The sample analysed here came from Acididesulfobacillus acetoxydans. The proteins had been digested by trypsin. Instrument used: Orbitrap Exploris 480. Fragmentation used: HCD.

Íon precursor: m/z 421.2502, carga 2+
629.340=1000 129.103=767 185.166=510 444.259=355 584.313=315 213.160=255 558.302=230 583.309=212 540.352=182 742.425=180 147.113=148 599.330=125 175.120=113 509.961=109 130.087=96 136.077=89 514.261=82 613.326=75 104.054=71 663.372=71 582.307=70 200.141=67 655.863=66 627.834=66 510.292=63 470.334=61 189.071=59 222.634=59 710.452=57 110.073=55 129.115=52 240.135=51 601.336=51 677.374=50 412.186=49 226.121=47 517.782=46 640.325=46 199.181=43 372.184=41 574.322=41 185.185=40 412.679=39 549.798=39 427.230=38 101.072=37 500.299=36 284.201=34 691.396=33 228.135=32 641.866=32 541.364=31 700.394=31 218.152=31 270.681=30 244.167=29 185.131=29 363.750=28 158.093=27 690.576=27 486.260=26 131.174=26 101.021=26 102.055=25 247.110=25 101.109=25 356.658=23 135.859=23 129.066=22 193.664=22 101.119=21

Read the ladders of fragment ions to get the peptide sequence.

For the precursor at m/z 421.2502 in charge state 2+, the neutral mass is 840.486 Da.

y-ion ladder, read starting at the C-terminus, from H2O plus a proton (19.018):
y1 175.120: +156.102 = R
y 444.259: +269.139 = residues left unassigned
y 558.302: +114.043 = N
y 629.340: +71.038 = A
y 742.425: +113.085 = L/I
From the final y ion to the full peptide (MH+): 99.07 = V

The b-ion series, read from the N-terminus, with a start of 1.007 (one proton):
b2 213.160: +212.153 = perhaps L/I + V (order unknown)
b3 284.201: +71.041 = A

That gives VLAN(269.139 Da)R; these steps do not settle the rest. Each L may be isoleucine.

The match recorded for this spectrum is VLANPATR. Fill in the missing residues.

269.139 Da is PAT, whose residues add up to 269.138.
The peptide's calculated mass is 840.482 Da.

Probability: 99%
Labelled peaks: 175.120 [y1], 444.259 [y4], 222.634 [y4^2+], 558.302 [y5], 629.340 [y6], 742.425 [y7], 213.160 [b2], 284.201 [b3], 158.093 [y1-NH3], 427.230 [y4-NH3], 185.166 [a2], 129.115 [imm(R)]